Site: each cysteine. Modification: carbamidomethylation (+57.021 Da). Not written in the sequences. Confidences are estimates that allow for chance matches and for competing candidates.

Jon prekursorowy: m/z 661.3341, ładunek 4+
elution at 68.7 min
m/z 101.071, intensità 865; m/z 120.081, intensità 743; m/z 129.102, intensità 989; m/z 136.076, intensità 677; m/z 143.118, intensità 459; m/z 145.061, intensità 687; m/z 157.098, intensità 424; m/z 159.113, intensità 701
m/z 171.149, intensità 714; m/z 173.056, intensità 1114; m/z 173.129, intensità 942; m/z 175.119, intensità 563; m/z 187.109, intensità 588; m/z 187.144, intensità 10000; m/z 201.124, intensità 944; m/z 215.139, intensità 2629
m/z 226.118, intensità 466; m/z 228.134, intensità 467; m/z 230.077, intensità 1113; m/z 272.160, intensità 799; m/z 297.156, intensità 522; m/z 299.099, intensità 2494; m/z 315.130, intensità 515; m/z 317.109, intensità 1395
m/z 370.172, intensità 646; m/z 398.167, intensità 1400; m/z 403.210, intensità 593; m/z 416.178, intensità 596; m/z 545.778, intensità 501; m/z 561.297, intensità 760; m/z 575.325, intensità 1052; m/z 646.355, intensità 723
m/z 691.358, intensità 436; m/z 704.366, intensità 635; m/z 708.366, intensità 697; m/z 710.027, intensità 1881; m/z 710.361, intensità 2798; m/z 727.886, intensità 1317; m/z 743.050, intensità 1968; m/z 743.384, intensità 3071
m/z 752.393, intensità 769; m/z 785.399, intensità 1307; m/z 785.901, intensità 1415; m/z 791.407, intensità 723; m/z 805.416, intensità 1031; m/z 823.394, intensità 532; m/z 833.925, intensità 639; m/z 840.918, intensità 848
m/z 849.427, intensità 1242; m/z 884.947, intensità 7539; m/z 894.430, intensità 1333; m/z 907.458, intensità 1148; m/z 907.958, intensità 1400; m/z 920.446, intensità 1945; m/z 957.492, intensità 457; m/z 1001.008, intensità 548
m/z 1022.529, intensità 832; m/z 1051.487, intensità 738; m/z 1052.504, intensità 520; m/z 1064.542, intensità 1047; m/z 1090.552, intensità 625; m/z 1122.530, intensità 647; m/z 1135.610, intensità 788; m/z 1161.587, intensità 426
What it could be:
1. DGGSVVGASVFYKDVAGLDTEGSKQR - 0.99
PTMs: none
Molecular formula: C113H180N32O41
Calculated mass: 2641.2984 Da
Precursor mass error: +3.4 ppm
Intensity explained: 43%
Protein match: C-Jun-amino-terminal kinase-interacting protein 4 (SPAG9, O60271)
Location: 702-727
Organism: Homo sapiens
Fragment annotation:
175.119	y1
575.325	y5
704.366	y6
805.416	y7
403.210	y7^2+
920.446	y8
1090.552	y10
545.778	y10^2+
1161.587	y11
752.393	y14^2+
833.925	y15^2+
907.458	y16^2+
1064.542	y20^2+
710.027	y20^3+
743.050	y21^3+
173.056	b2
230.077	b3
317.109	b4
416.178	b5
743.384	y14-H2O^2+
299.099	b4-H2O
398.167	b5-H2O
145.061	a2
228.134	internal VGA
101.071	Imm-Q
120.081	Imm-F
136.076	Imm-Y
710.361	y20^3+ 13C
907.958	y16^2+ 13C

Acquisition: Sample species: Homo sapiens. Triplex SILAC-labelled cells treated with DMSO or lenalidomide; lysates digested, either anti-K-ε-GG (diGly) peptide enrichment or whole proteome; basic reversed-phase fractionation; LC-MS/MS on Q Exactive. Sample details: extract: whole proteome; method: triplex SILAC (light/medium/heavy), basic reversed-phase fractionation, Q Exactive; silac mix: light DMSO, medium lenalidomide 1 uM, heavy lenalidomide 10 uM; fraction: 07. The sample was digested using trypsin. Fragmented by HCD.